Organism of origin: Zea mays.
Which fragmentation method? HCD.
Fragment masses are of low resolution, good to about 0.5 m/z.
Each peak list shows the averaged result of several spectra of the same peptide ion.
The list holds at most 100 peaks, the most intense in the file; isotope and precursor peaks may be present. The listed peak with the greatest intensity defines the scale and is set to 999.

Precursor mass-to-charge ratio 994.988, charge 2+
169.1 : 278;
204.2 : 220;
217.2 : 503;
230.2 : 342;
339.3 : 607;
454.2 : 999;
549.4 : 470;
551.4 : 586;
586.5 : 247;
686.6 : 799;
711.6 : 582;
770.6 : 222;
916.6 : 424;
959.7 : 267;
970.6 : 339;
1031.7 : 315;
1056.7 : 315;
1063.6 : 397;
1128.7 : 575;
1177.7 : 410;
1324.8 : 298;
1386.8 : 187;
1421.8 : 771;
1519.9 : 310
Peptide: QLNDPPFNFMVHSAPFK
Posterior probability: 90%
Elemental formula: C93H133N23O24S | Monoisotopic mass: 1987.9615 Da | Intensity explained: 61% | Backbone bonds with an ion: 7 of 16 | Residues whose order the peaks leave open: Q1-P5, M10-V11, S13-K17
Fragment ions: b(4)-NH3 at 454.2, y(6) at 686.6, y(12) at 1421.8, b(3)-NH3 at 339.3, b(5)-NH3 at 551.4, y(12)++ at 711.6, y(5) at 549.4, y(8) at 916.6, y(10) at 1177.7, y(9) at 1063.6, y(11) at 1324.8